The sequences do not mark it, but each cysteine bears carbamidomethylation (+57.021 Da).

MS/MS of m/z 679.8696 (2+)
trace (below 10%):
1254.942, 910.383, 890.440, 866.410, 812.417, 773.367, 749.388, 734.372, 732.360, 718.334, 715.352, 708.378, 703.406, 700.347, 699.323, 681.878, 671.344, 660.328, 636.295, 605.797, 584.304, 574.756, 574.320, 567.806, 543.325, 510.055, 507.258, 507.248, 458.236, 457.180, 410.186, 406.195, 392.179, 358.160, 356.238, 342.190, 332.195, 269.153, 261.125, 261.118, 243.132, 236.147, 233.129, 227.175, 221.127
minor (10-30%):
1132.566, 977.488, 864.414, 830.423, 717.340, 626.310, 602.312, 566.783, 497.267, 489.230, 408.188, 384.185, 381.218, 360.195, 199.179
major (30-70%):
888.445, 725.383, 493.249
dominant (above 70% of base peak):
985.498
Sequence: LIFPYVELDLH 0.99
Mods: none
Molecular formula: C67H99N13O17
Share of listed intensity explained: 64%
Cleavages seen: 7 of 10
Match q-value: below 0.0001
Protein match: Isocitrate dehydrogenase [NADP] cytoplasmic (IDH1, O75874)
Residues: 30-40
Specificity: one end was not made by the enzyme
Order not fixed by the main ion series: D9-H11
Interpreted peaks: a2 = 199.18, b2 = 227.18, internal-EL = 243.13, b3-H2O = 356.24, internal-ELD = 358.16, y3 = 384.19, internal-YVE = 392.18, internal-FPY = 408.19, internal-PYVE = 489.23, y8(2+) = 493.25, y4 = 497.27, internal-FPYV = 507.26, y9(2+) = 566.78, internal-PYVEL = 602.31, y5 = 626.31, internal-PYVELD = 717.34, y6 = 725.38, y7 = 888.45, y8 = 985.50, y9 = 1132.57

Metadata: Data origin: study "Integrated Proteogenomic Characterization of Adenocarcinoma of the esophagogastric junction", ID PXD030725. The sample comes from Homo sapiens. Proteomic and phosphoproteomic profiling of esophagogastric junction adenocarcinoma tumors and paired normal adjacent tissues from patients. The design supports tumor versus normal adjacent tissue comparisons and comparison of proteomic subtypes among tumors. Recorded for this sample: material: esophagogastric junction tissue. The peptides come from proteins digested with trypsin. Acquisition instrument: autoflex.